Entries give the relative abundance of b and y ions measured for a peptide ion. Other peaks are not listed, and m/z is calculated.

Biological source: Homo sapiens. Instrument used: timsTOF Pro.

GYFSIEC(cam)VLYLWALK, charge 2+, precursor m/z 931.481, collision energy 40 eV
368.160(999) b3,
455.193(387) b4,
517.313(404) y4,
568.277(219) b5,
630.397(191) y5,
793.461(505) y6,
857.350(376) b7,
906.545(309) y7,
1005.613(185) y8,
1165.644(320) y9,
1294.686(337) y10

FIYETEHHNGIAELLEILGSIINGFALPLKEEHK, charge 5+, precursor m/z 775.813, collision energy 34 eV
261.160(211) b2,
284.172(654) y2,
542.257(515) y4,
553.266(318) b4,
614.773(305) b10^2+,
670.352(403) y5,
671.315(426) b11^2+,
691.875(318) y12^2+,
706.833(327) b12^2+,
748.417(614) y13^2+,
771.355(466) b13^2+,
783.436(381) y6,
827.897(470) b14^2+,
848.475(771) y15^2+,
876.986(717) y16^2+,
880.489(229) y7,
884.439(999) b15^2+,
933.528(412) y17^2+,
948.960(300) b16^2+,
993.573(264) y8,
1005.502(443) b17^2+,
1062.044(340) b18^2+,
1064.610(309) y9

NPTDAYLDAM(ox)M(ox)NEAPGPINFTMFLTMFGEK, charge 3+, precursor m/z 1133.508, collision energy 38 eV
333.177(238) y3,
480.245(373) y4,
499.215(289) b5,
611.286(348) y5,
662.278(315) b6,
712.333(220) y6,
733.346(380) y12^2+,
775.362(355) b7,
825.417(88) y7,
838.415(252) y14^2+,
915.452(999) y16^2+,
950.970(198) y17^2+,
972.486(293) y8,
1072.513(33) y19^2+,
1103.526(220) y9,
1108.462(132) b10,
1312.581(190) y23^2+,
1498.583(230) b13,
1569.620(300) b14

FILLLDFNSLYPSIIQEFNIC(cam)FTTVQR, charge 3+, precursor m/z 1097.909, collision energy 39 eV
303.178(514) y2,
402.246(742) y3,
487.328(534) b4,
503.294(880) y4,
604.341(653) y5,
715.439(831) b6,
751.410(979) y6,
862.507(623) b7,
911.440(663) y7,
976.999(742) y16^2+,
1063.582(979) b9,
1138.567(999) y9,
1176.666(801) b10

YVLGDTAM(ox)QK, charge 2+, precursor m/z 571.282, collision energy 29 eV
263.139(999) b2,
493.244(133) y4,
594.292(318) y5,
709.319(271) y6,
766.340(566) y7,
879.424(254) y8,
978.492(329) y9